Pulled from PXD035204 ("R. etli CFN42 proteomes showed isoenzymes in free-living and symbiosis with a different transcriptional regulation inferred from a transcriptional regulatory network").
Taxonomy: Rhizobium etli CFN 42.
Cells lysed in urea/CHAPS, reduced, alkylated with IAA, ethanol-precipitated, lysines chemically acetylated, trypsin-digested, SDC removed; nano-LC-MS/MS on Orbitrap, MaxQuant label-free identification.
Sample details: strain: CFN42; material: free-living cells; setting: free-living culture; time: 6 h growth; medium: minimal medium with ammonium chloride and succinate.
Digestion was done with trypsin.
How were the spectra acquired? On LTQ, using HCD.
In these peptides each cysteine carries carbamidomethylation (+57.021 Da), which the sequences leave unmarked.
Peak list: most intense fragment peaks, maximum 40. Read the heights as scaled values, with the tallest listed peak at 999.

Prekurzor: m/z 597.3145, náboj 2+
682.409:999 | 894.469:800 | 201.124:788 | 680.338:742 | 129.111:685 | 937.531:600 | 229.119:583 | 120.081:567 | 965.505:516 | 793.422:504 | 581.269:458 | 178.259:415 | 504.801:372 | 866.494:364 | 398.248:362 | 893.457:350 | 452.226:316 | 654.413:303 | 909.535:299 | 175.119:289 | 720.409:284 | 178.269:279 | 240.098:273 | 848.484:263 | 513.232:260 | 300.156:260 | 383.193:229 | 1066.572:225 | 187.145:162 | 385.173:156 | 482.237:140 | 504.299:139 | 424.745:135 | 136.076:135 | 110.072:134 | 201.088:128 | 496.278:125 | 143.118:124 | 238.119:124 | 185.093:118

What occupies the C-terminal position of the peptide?
Arginine [R].

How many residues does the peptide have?
11 residues long.

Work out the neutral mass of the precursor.
1192.614 Da, the result of (m/z minus 1.00728) times 2.

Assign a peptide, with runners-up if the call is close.
DLATLVEGGYR - confident

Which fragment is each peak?
imm(Y) 136.076; y(1) 175.119; a(2) 201.124; b(2) 229.119; b(3) 300.156; b(4)-H2O 383.193; y(4) 452.226; b(5)-H2O 496.278; y(5) 581.269; y(6) 680.338; y(7) 793.422; y(8) 894.469; y(9) 965.505

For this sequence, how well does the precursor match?
Since the calculated m/z is 597.3117, the error works out to +4.7 ppm.

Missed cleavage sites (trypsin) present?
There are none.